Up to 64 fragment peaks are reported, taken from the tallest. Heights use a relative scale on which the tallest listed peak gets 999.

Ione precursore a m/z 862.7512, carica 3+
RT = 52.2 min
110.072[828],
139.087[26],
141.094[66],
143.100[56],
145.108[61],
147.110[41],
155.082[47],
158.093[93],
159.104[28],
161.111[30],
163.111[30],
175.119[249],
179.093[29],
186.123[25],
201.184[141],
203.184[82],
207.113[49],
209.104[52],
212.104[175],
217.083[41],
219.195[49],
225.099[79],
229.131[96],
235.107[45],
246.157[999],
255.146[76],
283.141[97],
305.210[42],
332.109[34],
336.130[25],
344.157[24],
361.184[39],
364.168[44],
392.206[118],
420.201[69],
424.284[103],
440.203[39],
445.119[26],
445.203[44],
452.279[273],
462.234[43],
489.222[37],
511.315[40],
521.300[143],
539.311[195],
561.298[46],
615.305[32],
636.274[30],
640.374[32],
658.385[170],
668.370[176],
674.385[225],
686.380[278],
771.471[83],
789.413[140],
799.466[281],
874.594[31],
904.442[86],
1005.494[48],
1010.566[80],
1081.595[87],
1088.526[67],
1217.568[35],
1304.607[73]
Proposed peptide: [+304.2054]-FSFLPGGAHSEM[+15.9949]TDDLVTDAR
Confidence: 99%
Mods: an iTRAQ 8-plex tag on the N-terminus and oxidation on M12
Elemental formula: C105[13C]7H172N29[15N]O38S
Mass error: -2.2 ppm
Bonds covered: 15 of 20
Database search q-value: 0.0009
Protein match: FAD-linked sulfhydryl oxidase ALR (Gfer, Q63042)
Protein positions: 16-36
Residues the ladder does not order: P5-G7, H9-M12
Explained peaks: 175.119 (y1) | 246.157 (y2) | 361.184 (y3) | 462.234 (y4) | 561.298 (y5) | 674.385 (y6) | 789.413 (y7) | 904.442 (y8) | 1005.494 (y9) | 452.279 (b1) | 539.311 (b2) | 686.380 (b3) | 799.466 (b4) | 1010.566 (b7) | 1081.595 (b8) | 158.093 (y1-NH3) | 229.131 (y2-NH3) | 344.157 (y3-NH3) | 445.203 (y4-NH3) | 1088.526 (y10-CH4SO) | 1217.568 (y11-CH4SO) | 1304.607 (y12-CH4SO) | 521.300 (b2-H2O) | 668.370 (b3-H2O) | 424.284 (a1) | 511.315 (a2) | 658.385 (a3) | 771.471 (a4) | 155.082 (PG internal) | 207.113 (SF-CO internal) | 209.104 (AH internal) | 212.104 (PGG internal) | 217.083 (SE internal) | 225.099 (HS internal) | 235.107 (SF internal) | 283.141 (PGGA internal) | 332.109 (TDD internal) | 420.201 (PGGAH internal) | 110.072 (immonium H) | 305.210 (whole tag)

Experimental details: Organism(s): Rattus rattus. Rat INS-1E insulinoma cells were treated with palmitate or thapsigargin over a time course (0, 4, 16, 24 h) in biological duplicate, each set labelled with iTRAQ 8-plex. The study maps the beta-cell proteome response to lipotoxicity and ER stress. Experimental condition: material: INS-1E insulinoma cells; strain: INS-1E. The proteins underwent trypsin digestion. Acquisition details: instrument LTQ Orbitrap Velos, fragmentation HCD.